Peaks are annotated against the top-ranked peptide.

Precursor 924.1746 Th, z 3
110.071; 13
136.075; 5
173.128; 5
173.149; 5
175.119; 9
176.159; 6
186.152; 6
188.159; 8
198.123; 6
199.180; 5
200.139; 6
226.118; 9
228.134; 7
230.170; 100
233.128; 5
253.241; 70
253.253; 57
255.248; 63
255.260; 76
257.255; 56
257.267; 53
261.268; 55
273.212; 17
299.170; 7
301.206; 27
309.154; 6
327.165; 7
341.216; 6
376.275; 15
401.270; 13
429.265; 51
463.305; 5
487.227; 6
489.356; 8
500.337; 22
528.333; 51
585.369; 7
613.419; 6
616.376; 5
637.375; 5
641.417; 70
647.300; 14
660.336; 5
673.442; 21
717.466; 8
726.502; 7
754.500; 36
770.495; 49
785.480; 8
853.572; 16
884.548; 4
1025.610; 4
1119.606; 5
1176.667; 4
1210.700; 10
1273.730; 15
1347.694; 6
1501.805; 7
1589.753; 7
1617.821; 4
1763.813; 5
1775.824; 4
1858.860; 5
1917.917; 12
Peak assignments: y1 (376.275), y2 (463.305), y4 (673.442), y5 (770.495), y9^2+ (637.375), b1 (301.206), b2 (429.265), b3 (528.333), b4 (641.417), b5 (754.500), b6 (853.572), b8 (1025.610), a1 (273.212), a2 (401.270), a3 (500.337), a4 (613.419), a5 (726.502), QVL internal (341.216), imm(Y) (136.075), whole tag (230.170)
Peptide: [+229.1629]-AQVLIVGDEDNNPYSRPPLSK[+229.1629]
Confidence: secure, 99%
Mods: a TMT 6/10/11-plex tag on the N-terminus and a TMT 6/10/11-plex tag on K21
Calculated monoisotopic mass: 2769.5067 Da
Mass error: -1.7 ppm

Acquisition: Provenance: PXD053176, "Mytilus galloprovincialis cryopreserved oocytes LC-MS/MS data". Organism: Mytilus galloprovincialis. The sample was digested using trypsin. Acquisition instrument: LTQ Orbitrap Elite.